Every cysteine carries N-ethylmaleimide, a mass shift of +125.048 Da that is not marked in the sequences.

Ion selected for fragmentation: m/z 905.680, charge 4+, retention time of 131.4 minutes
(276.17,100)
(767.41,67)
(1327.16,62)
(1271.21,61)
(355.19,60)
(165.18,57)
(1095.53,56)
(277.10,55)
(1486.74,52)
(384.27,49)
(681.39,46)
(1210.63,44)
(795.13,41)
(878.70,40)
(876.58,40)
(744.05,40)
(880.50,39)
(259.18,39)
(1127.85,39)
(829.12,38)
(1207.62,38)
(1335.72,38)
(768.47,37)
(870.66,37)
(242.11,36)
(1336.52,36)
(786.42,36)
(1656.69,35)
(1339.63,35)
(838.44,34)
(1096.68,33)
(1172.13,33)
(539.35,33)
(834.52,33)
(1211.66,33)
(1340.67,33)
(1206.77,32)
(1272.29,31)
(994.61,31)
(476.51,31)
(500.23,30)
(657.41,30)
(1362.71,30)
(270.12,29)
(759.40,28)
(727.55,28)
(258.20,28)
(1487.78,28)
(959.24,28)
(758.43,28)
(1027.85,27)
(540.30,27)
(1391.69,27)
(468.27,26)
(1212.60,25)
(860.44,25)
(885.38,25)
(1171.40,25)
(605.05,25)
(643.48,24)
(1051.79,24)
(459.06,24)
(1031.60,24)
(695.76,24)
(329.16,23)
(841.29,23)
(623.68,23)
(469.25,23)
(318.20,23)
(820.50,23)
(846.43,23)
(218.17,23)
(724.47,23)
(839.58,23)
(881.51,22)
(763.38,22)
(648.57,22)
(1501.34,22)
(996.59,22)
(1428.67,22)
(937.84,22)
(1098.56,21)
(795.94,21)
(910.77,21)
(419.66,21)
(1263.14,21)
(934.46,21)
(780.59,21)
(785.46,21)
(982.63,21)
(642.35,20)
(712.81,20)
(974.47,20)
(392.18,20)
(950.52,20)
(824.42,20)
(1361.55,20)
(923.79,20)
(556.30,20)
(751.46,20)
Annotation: 218.17 -> y2+, 258.20 -> b2-H2O+, 259.18 -> b2-NH3+, 276.17 -> b2+, 355.19 -> y3+, 384.27 -> y6++ or b7++, 468.27 -> y4+, 539.35 -> y5+, 744.05 -> y12++, 759.40 -> b14++, 767.41 -> y6+ or b7+, 829.12 -> y14++, 838.44 -> b8+, 839.58 -> b8+ isotope, 876.58 -> b16++, 878.70 -> y15++, 880.50 -> y7+, 881.51 -> y7+ isotope, 934.46 -> b9-NH3+, 982.63 -> b18++, 994.61 -> y8+, 1095.53 -> y9+, 1096.68 -> y9+ isotope, 1127.85 -> y19++, 1171.40 -> y20++, 1206.77 -> y21++, 1210.63 -> y10+, 1211.66 -> y10+ isotope, 1263.14 -> b23++, 1271.21 -> y22++, 1339.63 -> y11+, 1340.67 -> y11+ isotope, 1391.69 -> y24++, 1486.74 -> y12+, 1487.78 -> y12+ isotope, 1656.69 -> y14+
Best match: FQSSAVM(ox)ALQEASEAYLVGLFEDTNLCAIHAK with a sodium ion in place of a proton (+21.982 Da) (unlocalised)
Confidence in the match: 0.90

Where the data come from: Species in the dataset: Homo sapiens and Mus musculus. The sample: extract: in-gel tryptic digest. Protease for the digest: trypsin. Mass spectrometer Orbitrap Fusion Lumos, fragmentation HCD. MS2 resolution: low (0.5 m/z tolerance).